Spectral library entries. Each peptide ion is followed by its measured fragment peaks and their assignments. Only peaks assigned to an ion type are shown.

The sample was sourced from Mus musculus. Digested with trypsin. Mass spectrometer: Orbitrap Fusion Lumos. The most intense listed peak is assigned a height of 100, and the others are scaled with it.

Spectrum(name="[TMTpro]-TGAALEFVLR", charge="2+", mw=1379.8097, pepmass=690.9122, data={120.080: (37, "F immonium"), 158.092: (8, "y1-NH3"), 175.119: (45, "y1"), 271.175: (13, "y2-NH3"), 288.203: (12, "y2"), 305.214: (28, "whole tag"), 406.261: (10, "b1"), 463.283: (5, "b2"), 534.339: (31, "y4"), 605.357: (29, "b4"), 663.381: (5, "y5"), 718.441: (15, "b5"), 776.461: (7, "y6"), 847.484: (42, "b6"), 918.539: (5, "y8"), 975.559: (19, "y9"), 994.551: (16, "b7"), 1093.618: (5, "b8"), 1380.815: (100, "p")})
Reliability: confident

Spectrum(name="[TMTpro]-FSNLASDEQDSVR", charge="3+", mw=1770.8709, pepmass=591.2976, data={120.080: (4, "F immonium"), 158.092: (2, "y1-NH3"), 159.076: (1, "int AS"), 159.112: (2, "int SV-CO"), 175.071: (1, "int SD-CO"), 175.119: (15, "y1"), 184.071: (2, "int SN-H2O"), 185.055: (2, "int SD-H2O"), 187.107: (2, "int SV"), 202.082: (2, "int SN"), 203.066: (4, "int SD"), 217.082: (1, "int DE-CO"), 244.092: (1, "int QD"), 245.076: (1, "int DE"), 257.160: (2, "y2-NH3"), 274.187: (3, "y2"), 305.214: (12, "whole tag"), 313.114: (1, "int QDS-H2O"), 331.124: (1, "int QDS"), 332.108: (2, "int SDE"), 344.192: (2, "y3-NH3"), 361.219: (20, "y3"), 424.287: (4, "a1"), 452.282: (21, "b1"), 459.220: (2, "y4-NH3"), 476.246: (8, "y4"), 511.319: (1, "a2"), 521.304: (10, "b2-H2O"), 539.314: (15, "b2"), 587.277: (4, "y5-NH3"), 604.304: (12, "y5"), 625.362: (12, "a3"), 635.346: (8, "b3-H2O"), 653.357: (100, "b3"), 715.335: (5, "y6-H2O"), 733.346: (23, "y6"), 738.446: (7, "a4"), 766.440: (14, "b4"), 831.352: (1, "y7-NH3"), 837.477: (3, "b5"), 848.372: (12, "y7"), 917.392: (5, "y8-H2O"), 935.404: (42, "y8"), 988.430: (5, "y9-H2O"), 1006.440: (16, "y9")})
Reliability: confident